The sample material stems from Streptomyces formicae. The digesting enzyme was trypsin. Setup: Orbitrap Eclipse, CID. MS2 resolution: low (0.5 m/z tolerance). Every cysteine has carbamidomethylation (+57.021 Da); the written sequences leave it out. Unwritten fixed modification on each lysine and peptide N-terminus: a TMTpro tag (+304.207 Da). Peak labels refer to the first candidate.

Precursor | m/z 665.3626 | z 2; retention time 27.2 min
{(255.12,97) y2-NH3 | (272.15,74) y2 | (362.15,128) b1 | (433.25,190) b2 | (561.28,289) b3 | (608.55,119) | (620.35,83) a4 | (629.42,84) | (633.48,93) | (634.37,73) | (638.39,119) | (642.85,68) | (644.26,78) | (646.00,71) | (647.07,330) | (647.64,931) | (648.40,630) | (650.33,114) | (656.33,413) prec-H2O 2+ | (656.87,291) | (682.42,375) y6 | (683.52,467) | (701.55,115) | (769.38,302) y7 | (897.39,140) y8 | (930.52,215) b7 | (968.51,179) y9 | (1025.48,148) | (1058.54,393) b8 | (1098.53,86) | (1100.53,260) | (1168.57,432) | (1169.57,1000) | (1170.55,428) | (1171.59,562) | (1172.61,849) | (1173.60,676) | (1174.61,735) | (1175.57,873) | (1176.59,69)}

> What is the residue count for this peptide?
10 residues in total.

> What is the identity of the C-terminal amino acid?
Arginine, R.

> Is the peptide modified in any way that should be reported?
No modifications to list.

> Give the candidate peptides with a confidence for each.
{"GAQSPGQQPR": "high, 99%"}